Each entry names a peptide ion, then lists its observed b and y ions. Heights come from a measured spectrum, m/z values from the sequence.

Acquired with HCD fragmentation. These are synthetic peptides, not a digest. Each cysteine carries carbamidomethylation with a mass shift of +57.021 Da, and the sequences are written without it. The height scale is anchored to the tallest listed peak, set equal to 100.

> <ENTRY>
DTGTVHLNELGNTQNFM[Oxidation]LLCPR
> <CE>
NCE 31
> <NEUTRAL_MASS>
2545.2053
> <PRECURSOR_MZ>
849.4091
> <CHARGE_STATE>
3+
# m/z	relative abundance [%]	label
175.12	77.6	y1
216.60	1.4	y3++
272.17	66.6	y2
274.10	13.8	b3
306.14	1.4	b6++
474.22	7.1	b5
476.74	5.5	y7++
540.77	1.6	b10++
569.28	3.0	b11++
597.79	3.0	y9++
611.28	5.8	b6
626.30	41.5	b12++
676.83	4.5	b13++
705.34	4.5	y11++
724.36	6.5	b7
790.39	8.8	y13++
797.88	1.4	b15++
838.41	100.0	b8
854.91	3.6	y14++
871.41	1.4	b16++
944.93	2.3	b17++
967.45	25.8	b9
1080.53	9.4	b10
1251.60	4.1	b12
1295.62	1.8	y10
1741.81	1.6	b16

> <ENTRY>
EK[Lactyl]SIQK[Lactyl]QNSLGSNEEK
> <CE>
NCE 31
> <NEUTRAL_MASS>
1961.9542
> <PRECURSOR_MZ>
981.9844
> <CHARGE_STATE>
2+
# m/z	relative abundance [%]	label
147.11	16.7	y1
276.16	16.2	y2
330.17	68.8	b2
405.20	6.8	y3
417.20	61.2	b3
489.23	2.8	y9++
519.24	23.3	y4
553.26	5.2	y10++
606.27	33.2	y5
658.34	23.7	b5
663.29	100.0	y6
717.35	14.6	y12++
776.38	49.5	y7
858.46	6.5	b6
863.41	66.2	y8
977.45	63.5	y9
1105.51	56.8	y10
1187.59	6.9	b9
1305.63	70.2	y11
1433.69	31.1	y12
1546.77	12.0	y13
1633.80	33.5	y14

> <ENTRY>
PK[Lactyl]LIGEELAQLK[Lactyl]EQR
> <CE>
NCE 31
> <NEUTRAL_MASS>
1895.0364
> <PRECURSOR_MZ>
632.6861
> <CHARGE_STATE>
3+
# m/z	relative abundance [%]	label
175.12	13.0	y1
206.13	0.3	b3++
298.18	9.6	b2
303.18	13.8	y2
316.67	2.2	y4++
355.71	0.6	b6++
373.21	6.7	y5++
411.26	11.0	b3
420.23	7.8	b7++
432.22	10.2	y3
437.24	0.6	y6++
476.77	6.5	b8++
512.29	0.5	b9++
524.34	15.4	b4
581.37	2.2	b5
632.34	100.0	y4
710.41	9.3	b6
745.42	24.3	y5
839.45	43.3	b7
861.47	0.4	b14++
873.48	23.4	y6
944.52	12.4	y7
952.53	9.4	b8
1023.57	1.1	b9
1057.60	0.7	y8
1151.63	3.3	b10
1264.71	0.9	b11
1372.71	0.2	y11

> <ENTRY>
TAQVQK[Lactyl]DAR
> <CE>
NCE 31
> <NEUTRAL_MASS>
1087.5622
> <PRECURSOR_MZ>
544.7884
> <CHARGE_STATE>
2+
# m/z	relative abundance [%]	label
173.09	61.7	b2
175.12	27.9	y1
246.16	84.2	y2
281.15	1.4	y4++
301.15	71.1	b3
345.18	15.1	y5++
361.18	28.8	y3
394.72	2.7	y6++
400.22	16.5	b4
422.21	1.6	b7++
458.75	5.8	y7++
494.26	3.7	y8++
561.30	43.2	y4
689.36	81.2	y5
728.39	0.7	b6
788.43	100.0	y6
843.42	1.2	b7
914.46	0.1	b8
916.48	49.6	y7
987.52	4.5	y8

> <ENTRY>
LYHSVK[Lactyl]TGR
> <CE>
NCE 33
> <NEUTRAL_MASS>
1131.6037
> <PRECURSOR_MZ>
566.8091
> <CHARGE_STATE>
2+
# m/z	relative abundance [%]	label
175.12	5.2	y1
232.14	4.1	y2
333.19	4.4	y3
414.21	23.9	b3
428.74	100.0	y7++
510.27	17.5	y8++
533.30	14.0	y4
632.37	24.1	y5
719.40	92.3	y6
856.46	36.7	y7
1019.53	4.3	y8

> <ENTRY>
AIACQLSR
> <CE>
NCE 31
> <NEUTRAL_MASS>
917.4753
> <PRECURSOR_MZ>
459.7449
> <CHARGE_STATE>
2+
# m/z	relative abundance [%]	label
175.12	9.6	y1
185.13	34.4	b2
252.15	0.2	y4++
256.17	4.0	b3
262.15	4.3	y2
332.17	4.8	y5++
367.68	2.8	y6++
375.24	6.5	y3
416.20	0.8	b4
503.29	17.6	y4
544.25	0.3	b5
663.32	22.7	y5
734.36	100.0	y6
847.45	0.6	y7

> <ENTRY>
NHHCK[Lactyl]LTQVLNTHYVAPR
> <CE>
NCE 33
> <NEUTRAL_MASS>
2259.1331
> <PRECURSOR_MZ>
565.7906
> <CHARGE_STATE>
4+
# m/z	relative abundance [%]	label
175.12	35.4	y1
252.11	9.4	b2
272.17	13.0	y2
343.21	14.0	y3
371.70	14.0	y6++
389.17	11.4	b3
422.23	5.6	y7++
442.28	68.9	y4
479.25	16.5	y8++
535.79	22.1	y9++
585.32	18.9	y10++
605.34	45.8	y5
699.88	19.4	y12++
742.40	29.0	y6
756.42	100.0	y13++
843.45	13.5	y7
957.49	27.7	y8
1070.57	20.2	y9
1169.64	9.3	y10

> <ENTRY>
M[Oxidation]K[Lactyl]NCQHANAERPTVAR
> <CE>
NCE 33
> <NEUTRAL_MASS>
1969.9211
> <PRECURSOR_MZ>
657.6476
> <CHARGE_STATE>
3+
# m/z	relative abundance [%]	label
175.12	42.0	y1
348.16	41.3	b2
414.74	17.1	y7++
450.26	30.9	y8++
507.28	32.8	y9++
542.80	100.0	y10++
543.32	29.2	y5
611.33	97.1	y11++
675.36	92.2	y12++